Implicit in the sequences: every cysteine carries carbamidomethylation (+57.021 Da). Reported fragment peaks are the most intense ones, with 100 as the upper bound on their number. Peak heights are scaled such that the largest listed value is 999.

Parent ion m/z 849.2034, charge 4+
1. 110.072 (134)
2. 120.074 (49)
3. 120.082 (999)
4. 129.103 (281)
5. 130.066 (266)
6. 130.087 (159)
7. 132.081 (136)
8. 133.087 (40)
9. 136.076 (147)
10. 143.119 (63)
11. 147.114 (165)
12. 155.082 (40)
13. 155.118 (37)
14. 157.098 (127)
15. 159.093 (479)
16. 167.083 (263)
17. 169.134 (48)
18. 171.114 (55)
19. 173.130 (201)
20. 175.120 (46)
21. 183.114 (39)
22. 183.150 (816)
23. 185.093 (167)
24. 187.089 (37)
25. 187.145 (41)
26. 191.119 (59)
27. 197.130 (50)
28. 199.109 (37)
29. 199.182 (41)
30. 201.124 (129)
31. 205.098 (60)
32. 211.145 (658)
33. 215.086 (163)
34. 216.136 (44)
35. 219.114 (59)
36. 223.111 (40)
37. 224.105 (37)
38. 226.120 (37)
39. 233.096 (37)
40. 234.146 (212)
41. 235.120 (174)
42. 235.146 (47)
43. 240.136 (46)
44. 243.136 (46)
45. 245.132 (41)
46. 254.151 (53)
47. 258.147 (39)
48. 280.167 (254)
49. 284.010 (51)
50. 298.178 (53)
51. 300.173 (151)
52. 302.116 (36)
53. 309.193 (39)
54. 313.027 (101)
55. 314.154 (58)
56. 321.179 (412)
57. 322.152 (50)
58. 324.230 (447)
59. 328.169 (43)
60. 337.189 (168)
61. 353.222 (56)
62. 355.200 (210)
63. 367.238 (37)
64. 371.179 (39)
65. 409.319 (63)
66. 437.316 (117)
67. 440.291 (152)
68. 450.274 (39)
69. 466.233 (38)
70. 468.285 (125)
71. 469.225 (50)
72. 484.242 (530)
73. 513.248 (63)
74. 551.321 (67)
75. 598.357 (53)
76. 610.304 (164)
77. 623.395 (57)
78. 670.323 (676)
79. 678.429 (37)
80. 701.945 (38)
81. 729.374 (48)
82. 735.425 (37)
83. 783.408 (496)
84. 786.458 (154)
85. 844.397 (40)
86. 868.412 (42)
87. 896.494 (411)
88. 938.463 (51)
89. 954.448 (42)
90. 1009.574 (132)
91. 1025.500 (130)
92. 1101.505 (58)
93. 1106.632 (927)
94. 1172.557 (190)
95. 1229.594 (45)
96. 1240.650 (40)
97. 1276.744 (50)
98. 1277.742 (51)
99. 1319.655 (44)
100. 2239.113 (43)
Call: FSPHFLDWAAFGVMTLPSIGIPLLLWYSSK, probability 0.99
Modified residues: none
Backbone bonds with an ion: 14 of 29
Protein: Translocon-associated protein subunit beta (SSR2, P43308)
Stretches of unproven order: F1-H4, F5-L6, W8-A10, F11-I19, G20-I21
Fragment assignments:
147.114 y(1)
234.146 y(2)
321.179 y(3)
484.242 y(4)
670.323 y(5)
783.408 y(6)
896.494 y(7)
1009.574 y(8)
1106.632 y(9)
1276.744 y(11)
469.225 b(4)
729.374 b(6)
844.397 b(7)
1172.557 b(10)
129.103 y(1)-H2O
130.087 y(1)-NH3
216.136 y(2)-H2O
466.233 y(4)-H2O
314.154 b(3)-H2O
1240.650 b(23)-H2O++
143.119 int IG-CO
157.098 int GV
167.083 int SP-H2O
171.114 int IG
173.130 int SI-CO
183.114 int SI-H2O
183.150 int LP-CO
185.093 int SP
191.119 int AF-CO
201.124 int SI
205.098 int FG
211.145 int LP
215.086 int MT-H2O
219.114 int AF
233.096 int MT
235.120 int PH
240.136 int SIG-H2O
258.147 int SIG
280.167 int LPS-H2O
298.178 int LPS
300.173 int LW
302.116 int DW
322.152 int SPH
324.230 int IPL
355.200 int PSIG
437.316 int IPLL
468.285 int PSIGI
513.248 int HFLD
610.304 int PHFLD
623.395 int PLLLW
786.458 int PLLLWY
110.072 imm(H)
120.082 imm(F)
136.076 imm(Y)
159.093 imm(W)
1277.742 y(11) 13C

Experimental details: The biological material was derived from Homo sapiens. Proteolysis: trypsin. Fragmentation = HCD.